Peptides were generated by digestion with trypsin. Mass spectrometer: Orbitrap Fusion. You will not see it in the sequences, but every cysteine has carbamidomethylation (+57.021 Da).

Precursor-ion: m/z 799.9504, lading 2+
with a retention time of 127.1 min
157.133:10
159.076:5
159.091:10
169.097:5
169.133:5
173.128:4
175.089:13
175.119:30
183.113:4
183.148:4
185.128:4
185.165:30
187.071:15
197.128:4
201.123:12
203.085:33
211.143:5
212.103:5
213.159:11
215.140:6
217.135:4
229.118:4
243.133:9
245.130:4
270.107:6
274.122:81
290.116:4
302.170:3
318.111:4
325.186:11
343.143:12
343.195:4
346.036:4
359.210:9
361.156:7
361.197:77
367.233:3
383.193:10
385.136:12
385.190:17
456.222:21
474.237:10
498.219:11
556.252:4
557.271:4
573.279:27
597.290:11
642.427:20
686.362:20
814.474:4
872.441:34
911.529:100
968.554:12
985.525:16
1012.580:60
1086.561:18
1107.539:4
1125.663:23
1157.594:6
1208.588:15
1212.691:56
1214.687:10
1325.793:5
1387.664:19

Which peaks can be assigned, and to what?
175.119 y1 +R, 642.427 y6, 814.474 y8 +GD, 911.529 y9 +P, 1012.580 y10 +T, 1125.663 y11 +I, 1212.691 y12 +S, 1325.793 y13 +L, 203.085 b2 +MA, 274.122 b3 +A, 474.237 b5 +LS, 456.222 b5-H2O, 175.089 a2, 157.133 internal AL-CO, 173.128 internal LS-CO, 183.113 internal LS-H2O, 185.128 internal AL, 197.128 internal IT-H2O, 201.123 internal LS, 215.140 internal IT, 229.118 internal DL, 270.107 internal PGD, 302.170 internal SIT, 343.195 internal AALS, 383.193 internal PGDL

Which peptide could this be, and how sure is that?
MAALSITPGDLIAAVR
Estimated confidence: secure
Probable second peptide in the scan: IVDDATLWLPDWR, 2+, precursor 800.41. Ions: 213.159 b2, 361.197 y2, 573.279 y4, 686.362 y5, 872.441 y6, 985.525 y7, 1387.664 y11